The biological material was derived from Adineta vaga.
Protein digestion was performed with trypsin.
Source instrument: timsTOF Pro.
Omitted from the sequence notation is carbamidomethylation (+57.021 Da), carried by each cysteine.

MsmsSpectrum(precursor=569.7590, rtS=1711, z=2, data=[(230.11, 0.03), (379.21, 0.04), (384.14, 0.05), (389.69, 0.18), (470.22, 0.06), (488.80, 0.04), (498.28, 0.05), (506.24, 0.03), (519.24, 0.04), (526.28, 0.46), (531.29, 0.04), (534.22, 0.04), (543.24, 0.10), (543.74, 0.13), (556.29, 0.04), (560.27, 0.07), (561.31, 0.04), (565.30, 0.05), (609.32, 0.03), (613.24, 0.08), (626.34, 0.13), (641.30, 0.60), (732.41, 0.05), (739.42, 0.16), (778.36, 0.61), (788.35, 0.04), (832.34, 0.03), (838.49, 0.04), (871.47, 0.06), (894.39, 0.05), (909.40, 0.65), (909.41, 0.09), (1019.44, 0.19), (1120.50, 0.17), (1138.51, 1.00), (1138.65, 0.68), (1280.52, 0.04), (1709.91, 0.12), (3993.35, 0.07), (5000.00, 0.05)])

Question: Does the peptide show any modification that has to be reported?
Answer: No, there is none to report.

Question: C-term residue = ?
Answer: R (arginine).

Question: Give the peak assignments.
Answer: b2 230.11, y3 379.21, int MHD 384.14, y6 2+ 389.69, y8 2+ 519.24, y4 526.28, b5 613.24, y5 641.30, y6 778.36, y7 909.40, y8-H2O 1019.44, precursor 1138.51

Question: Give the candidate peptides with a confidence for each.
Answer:
* TQMHDFGFR | 99%

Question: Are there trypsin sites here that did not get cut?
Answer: Zero missed sites.

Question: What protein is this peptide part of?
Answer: Nicotinamide phosphoribosyltransferase (EDS130_LOCUS6792, A0A813VAZ8, Adineta ricciae), residues 171 to 179; the same sequence is also encoded elsewhere (other genes: 1).

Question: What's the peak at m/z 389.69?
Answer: The ion y6 2+ gives the peak at m/z 389.69; it corresponds to the last 6 residues (HDFGFR), charge 2+.

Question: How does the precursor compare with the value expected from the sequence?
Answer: Compared with the calculated m/z (569.7586), the error amounts to +0.8 ppm.